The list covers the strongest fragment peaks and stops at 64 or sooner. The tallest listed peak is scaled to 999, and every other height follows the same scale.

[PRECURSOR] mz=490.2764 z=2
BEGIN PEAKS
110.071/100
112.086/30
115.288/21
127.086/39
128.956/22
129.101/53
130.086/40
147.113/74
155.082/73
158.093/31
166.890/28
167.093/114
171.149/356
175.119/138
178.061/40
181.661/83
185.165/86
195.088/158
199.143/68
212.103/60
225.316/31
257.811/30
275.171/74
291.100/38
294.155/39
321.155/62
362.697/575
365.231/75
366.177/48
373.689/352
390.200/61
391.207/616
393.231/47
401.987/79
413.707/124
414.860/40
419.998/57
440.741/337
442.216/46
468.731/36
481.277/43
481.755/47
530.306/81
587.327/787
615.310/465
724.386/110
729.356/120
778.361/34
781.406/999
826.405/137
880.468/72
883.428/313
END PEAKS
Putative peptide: VVGHGQNIR
Match confidence: firm
Modifications: none; Chemical formula: C41H70N16O12; Share of listed intensity explained: 61%; Bonds covered: 6 of 8; Source protein: Probable glutamine synthetase GlnA4 (Glutamine synthase) (GS-II) (glnA4, I6X5K1); Taxon: Mycobacterium tuberculosis; Order not shown by the fragments: Q6-I8
Assignments:
BEGIN PEAKS
110.071/100 immonium H
112.086/30 immonium R-NH3
115.288/21 ?
127.086/39 ?
128.956/22 ?
129.101/53 ?
130.086/40 ?
147.113/74 ?
155.082/73 ?
158.093/31 y1-NH3
166.890/28 ?
167.093/114 int GH-CO
171.149/356 a2
175.119/138 y1
178.061/40 ?
181.661/83 ?
185.165/86 ?
195.088/158 int GH
199.143/68 b2
212.103/60 ?
225.316/31 ?
257.811/30 ?
275.171/74 ?
291.100/38 ?
294.155/39 int VGH
321.155/62 ?
362.697/575 y6++
365.231/75 ?
366.177/48 ?
373.689/352 ?
390.200/61 ?
391.207/616 y7++
393.231/47 ?
401.987/79 ?
413.707/124 ?
414.860/40 ?
419.998/57 ?
440.741/337 y8++
442.216/46 ?
468.731/36 ?
481.277/43 ?
481.755/47 ?
530.306/81 y4
587.327/787 y5
615.310/465 ?
724.386/110 y6
729.356/120 ?
778.361/34 ?
781.406/999 y7
826.405/137 ?
880.468/72 y8
883.428/313 ?
END PEAKS

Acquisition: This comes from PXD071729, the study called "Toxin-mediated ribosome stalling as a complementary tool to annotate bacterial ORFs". Taxonomy: Mycobacterium tuberculosis H37Rv. Digestion was done with trypsin. Analysis was carried out on Orbitrap Eclipse.